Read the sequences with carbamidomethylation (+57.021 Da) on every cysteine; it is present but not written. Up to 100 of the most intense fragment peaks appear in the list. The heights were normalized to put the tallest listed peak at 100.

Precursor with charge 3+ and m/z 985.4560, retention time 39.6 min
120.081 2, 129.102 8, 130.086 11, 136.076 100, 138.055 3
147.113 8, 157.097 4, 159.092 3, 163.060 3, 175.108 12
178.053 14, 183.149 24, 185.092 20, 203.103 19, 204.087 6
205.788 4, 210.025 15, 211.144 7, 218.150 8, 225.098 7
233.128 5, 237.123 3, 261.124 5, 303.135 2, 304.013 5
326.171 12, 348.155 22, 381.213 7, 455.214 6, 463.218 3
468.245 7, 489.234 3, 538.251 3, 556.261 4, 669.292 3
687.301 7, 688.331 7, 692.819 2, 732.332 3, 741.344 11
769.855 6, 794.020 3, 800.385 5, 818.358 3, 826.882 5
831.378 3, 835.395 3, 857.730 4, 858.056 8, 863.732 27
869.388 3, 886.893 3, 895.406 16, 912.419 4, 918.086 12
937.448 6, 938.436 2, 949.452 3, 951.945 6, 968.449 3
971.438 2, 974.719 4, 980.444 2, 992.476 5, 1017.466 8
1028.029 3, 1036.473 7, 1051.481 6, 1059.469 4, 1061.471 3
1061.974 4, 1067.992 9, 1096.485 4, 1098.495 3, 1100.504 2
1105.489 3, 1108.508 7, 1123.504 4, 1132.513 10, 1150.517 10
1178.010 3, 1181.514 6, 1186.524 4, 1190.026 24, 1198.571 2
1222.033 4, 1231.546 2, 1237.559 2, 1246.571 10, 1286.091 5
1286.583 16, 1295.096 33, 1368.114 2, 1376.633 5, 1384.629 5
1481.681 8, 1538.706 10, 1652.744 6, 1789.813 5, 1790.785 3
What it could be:
1. TTYPIDETMIHNGPPHNSNFGYSYAK (prob. 0.99)
Mods: none
Molecular formula: C132H188N34O42S
Mass error: +4.1 ppm
Backbone bonds with an ion: 21 of 25
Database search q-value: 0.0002
Organism: Homo sapiens
Labelled peaks:
136.076	Imm-Y
1295.096	y23^2
863.732	y23^3
183.149	internal PI-CO
1190.026	y21^2
348.155	b3-H2O
185.092	b2-H2O
203.103	b2
1286.583	y23-NH3^2
895.406	y16^2
326.171	internal PID
918.086	y24^3
175.108	a2
130.086	y1-NH3
741.344	y13^2
1150.517	y10
1132.513	y20^2
1246.571	y22^2
1538.706	y14
1067.992	y19^2
1017.466	y18^2
147.113	y1
129.102	y1-H2O
218.150	y2
1481.681	y13
211.144	internal PI
468.245	y4
687.301	internal PIDETM
1036.473	y9
688.331	y6
381.213	y3
951.945	y17^2
1051.481	b19-H2O^2
769.855	y14^2
1652.744	y15
455.214	internal PIDE
1181.514	y21-NH3^2
261.124	internal YP
826.882	y15^2
1789.813	y16
1286.091	y23-H2O^2
1376.633	y24^2
1384.629	y12
233.128	internal YP-CO
556.261	internal PIDET
1059.469	y19-NH3^2
1123.504	y20-H2O^2
732.332	y13-H2O^2
835.395	y7
489.234	internal YPID
886.893	y16-NH3^2
463.218	b4
1237.559	y22-H2O^2
120.081	Imm-F
692.819	y12^2
1368.114	y24-NH3^2

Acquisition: Species sampled: Homo sapiens. Recorded for this sample: material: oocyte (single cell); time: metaphase II; treatment: in vivo maturation. Digested with trypsin. Acquisition details: instrument Q Exactive HF, fragmentation HCD.